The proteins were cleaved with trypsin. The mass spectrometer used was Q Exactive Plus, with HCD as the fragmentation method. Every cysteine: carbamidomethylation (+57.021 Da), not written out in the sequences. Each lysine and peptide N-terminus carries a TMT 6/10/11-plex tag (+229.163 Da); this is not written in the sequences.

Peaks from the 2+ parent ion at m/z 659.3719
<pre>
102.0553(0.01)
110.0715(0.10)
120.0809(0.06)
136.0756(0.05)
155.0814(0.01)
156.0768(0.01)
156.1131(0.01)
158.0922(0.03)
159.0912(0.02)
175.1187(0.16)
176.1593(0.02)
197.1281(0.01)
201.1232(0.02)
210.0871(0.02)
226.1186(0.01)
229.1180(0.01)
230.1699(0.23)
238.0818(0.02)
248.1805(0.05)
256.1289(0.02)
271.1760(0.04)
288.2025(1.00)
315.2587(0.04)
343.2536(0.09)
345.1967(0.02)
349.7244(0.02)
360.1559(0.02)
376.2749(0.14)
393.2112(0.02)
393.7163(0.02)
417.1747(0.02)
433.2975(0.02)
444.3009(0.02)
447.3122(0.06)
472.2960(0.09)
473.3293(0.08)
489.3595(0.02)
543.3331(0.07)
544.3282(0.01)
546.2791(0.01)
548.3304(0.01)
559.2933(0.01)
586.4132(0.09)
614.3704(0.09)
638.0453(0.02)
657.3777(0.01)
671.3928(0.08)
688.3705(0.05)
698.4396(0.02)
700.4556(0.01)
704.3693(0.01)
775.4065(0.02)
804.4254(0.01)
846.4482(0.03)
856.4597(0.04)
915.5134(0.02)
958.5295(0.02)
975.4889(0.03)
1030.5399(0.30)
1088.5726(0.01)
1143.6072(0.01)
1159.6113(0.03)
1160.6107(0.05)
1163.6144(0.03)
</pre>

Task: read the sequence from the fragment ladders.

The precursor, m/z 659.3719 with charge state 2+, has neutral mass 1316.729 Da.

y ladder as read from the C-terminus, with water plus a proton (19.018) as the base:
y1 175.1187: +156.1009 = R
y2 288.2025: +113.0838 = L/I
y? 704.3693: +416.1668 = an unread stretch
y? 775.4065: +71.0372 = A
y? 846.4482: +71.0417 = A
y? 975.4889: +129.0407 = E
Last y ion to whole peptide (MH+): 342.25 = L/I with the terminal +229.16

b series read N-terminus first; origin at a proton (1.007):
b1 343.2536: +342.2463 = L/I with the terminal +229.16
b2 472.2960: +129.0424 = E
b3 543.3331: +71.0371 = A
b4 614.3704: +71.0373 = A
b5 671.3928: +57.0224 = G
b7 915.5134: +244.1206 = tentatively F + P, or L/I + M, order unknown
b8 1030.5399: +115.0265 = D
Final b -> MH+ less water: 269.19 = tentatively L/I + R, order unknown

Result: LEAAG<244.1206>DLR, incomplete where a mass is shown. Leu and Ile weigh the same, so both are written L.

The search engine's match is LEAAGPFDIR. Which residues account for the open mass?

PF accounts for the 244.1206 gap (calc. 244.121).
Its calculated mass is 1316.729 Da, and the precursor gives 1316.729.

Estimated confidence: 99%
Peaks accounted for: 175.1187 -> y1, 288.2025 -> y2, 704.3693 -> y6, 775.4065 -> y7, 846.4482 -> y8, 975.4889 -> y9, 343.2536 -> b1, 472.2960 -> b2, 543.3331 -> b3, 614.3704 -> b4, 671.3928 -> b5, 915.5134 -> b7, 1030.5399 -> b8, 158.0922 -> y1-NH3, 271.1760 -> y2-NH3, 315.2587 -> a1, 444.3009 -> a2, 155.0814 -> int(GP), 201.1232 -> int(DI-CO), 226.1186 -> int(AGP), 229.1180 -> int(DI), 360.1559 -> int(PFD), 417.1747 -> int(GPFD), 102.0553 -> immonium E, 120.0809 -> immonium F, 230.1699 -> whole tag